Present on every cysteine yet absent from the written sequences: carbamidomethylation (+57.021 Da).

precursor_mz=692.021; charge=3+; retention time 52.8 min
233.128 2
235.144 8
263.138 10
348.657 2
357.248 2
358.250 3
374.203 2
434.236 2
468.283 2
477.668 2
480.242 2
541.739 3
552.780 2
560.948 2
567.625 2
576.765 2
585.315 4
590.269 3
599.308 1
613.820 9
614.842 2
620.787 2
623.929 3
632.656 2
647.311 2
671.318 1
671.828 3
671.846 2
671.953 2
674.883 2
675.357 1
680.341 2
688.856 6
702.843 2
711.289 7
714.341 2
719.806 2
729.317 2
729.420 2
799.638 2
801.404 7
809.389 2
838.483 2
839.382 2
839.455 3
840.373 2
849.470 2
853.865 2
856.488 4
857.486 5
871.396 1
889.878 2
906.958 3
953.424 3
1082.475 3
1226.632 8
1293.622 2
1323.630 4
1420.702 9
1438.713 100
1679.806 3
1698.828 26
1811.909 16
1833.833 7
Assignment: YVIPYPDGPTDQKNEPLK
P(correct): 90%
Alternative assignments: -
Chemical formula: C95H144N22O30
Calculated monoisotopic mass: 2073.0419 Da
Bonds covered: 7 of 17
Order taken from the database: Y1-V2, P4-Y5, P6-D7, P9-D11, Q12-E15, P16-K18
Labelled peaks:
233.128 2 ?
235.144 8 a2
263.138 10 b2
348.657 2 ?
357.248 2 y3
358.250 3 ?
374.203 2 int IPY
434.236 2 ?
468.283 2 y4-H2O
477.668 2 ?
480.242 2 ?
541.739 3 ?
552.780 2 ?
560.948 2 ?
567.625 2 ?
576.765 2 ?
585.315 4 y10 2+
590.269 3 ?
599.308 1 ?
613.820 9 y11 2+
614.842 2 ?
620.787 2 ?
623.929 3 ?
632.656 2 ?
647.311 2 ?
671.318 1 ?
671.828 3 ?
671.846 2 ?
671.953 2 ?
674.883 2 ?
675.357 1 ?
680.341 2 ?
688.856 6 ?
702.843 2 ?
711.289 7 ?
714.341 2 ?
719.806 2 ?
729.317 2 ?
729.420 2 ?
799.638 2 ?
801.404 7 ?
809.389 2 ?
838.483 2 y7-H2O
839.382 2 ?
839.455 3 y7-NH3
840.373 2 ?
849.470 2 ?
853.865 2 ?
856.488 4 y7
857.486 5 ?
871.396 1 ?
889.878 2 ?
906.958 3 ?
953.424 3 ?
1082.475 3 ?
1226.632 8 y11
1293.622 2 ?
1323.630 4 ?
1420.702 9 y13-H2O
1438.713 100 y13
1679.806 3 ?
1698.828 26 y15
1811.909 16 y16
1833.833 7 ?

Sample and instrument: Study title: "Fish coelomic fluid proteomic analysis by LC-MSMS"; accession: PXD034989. Protease used: trypsin. Data were collected on timsTOF Pro.